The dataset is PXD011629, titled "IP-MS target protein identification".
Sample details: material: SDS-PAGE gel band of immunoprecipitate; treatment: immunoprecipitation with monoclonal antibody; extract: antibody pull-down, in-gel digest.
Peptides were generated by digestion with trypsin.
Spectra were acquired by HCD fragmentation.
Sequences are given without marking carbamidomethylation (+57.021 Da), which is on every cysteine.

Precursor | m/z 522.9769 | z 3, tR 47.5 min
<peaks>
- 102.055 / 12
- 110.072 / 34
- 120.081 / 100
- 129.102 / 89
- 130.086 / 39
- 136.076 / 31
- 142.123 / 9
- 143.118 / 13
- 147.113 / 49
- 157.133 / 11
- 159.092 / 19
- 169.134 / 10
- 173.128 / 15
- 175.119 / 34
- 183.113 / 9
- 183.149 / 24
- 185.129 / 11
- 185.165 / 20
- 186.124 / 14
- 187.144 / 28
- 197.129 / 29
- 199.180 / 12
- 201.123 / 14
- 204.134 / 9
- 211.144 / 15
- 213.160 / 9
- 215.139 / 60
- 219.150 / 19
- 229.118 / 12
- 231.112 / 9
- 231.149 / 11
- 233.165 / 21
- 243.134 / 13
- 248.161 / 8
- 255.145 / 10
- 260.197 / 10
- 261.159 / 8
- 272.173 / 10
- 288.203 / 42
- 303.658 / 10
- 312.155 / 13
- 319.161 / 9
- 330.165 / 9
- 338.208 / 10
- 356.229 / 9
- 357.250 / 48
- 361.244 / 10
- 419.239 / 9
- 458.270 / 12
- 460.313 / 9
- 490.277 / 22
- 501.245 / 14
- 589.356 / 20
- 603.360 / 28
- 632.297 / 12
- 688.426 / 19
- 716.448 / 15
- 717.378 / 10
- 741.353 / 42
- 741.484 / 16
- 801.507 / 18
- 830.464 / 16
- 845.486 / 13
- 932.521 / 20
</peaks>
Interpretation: KFIWNHGITLPLK (0.90)
Modifications: none
Elemental formula: C77H119N19O16
Error: +0.4 ppm
Share of listed intensity explained: 32%
Backbone bonds with an ion: 4 of 12
Observed mass: 1565.909 Da
Residues whose order the peaks leave open: K1-H6, G7-L10
Assignments:
  110.072 imm(H)
  120.081 imm(F)
  129.102 y(1)-H2O
  130.086 y(1)-NH3
  147.113 y(1)
  159.092 imm(W)
  186.124 b(3)-H2O²⁺
  260.197 y(2)
  357.250 y(3)
  741.484 y(7)